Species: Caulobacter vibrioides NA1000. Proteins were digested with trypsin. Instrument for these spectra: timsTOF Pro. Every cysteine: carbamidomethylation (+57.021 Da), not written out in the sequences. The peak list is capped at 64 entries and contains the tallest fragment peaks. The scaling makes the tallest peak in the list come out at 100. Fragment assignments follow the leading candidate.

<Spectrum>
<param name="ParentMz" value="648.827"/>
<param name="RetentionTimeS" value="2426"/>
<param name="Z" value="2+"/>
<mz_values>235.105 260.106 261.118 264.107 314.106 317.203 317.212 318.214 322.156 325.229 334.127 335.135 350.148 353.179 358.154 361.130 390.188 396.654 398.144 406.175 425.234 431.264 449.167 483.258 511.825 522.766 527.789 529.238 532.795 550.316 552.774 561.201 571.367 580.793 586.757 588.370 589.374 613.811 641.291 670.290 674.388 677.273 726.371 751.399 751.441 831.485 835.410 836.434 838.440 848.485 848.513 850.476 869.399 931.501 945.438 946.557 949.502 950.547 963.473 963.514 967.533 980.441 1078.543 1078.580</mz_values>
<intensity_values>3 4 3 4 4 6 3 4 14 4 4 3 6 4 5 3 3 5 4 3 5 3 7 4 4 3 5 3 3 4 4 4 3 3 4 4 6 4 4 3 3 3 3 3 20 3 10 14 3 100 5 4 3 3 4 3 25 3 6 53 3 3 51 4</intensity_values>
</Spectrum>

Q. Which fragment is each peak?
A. y(6) (588.370); y(7) +Y (751.441); y(8) +P (848.485); y(9) +D (963.514); y(10) +D (1078.543); b(4) (449.167); b(9) (980.441)

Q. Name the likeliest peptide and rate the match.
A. AFDDPYSLAGLK
ID confidence: very high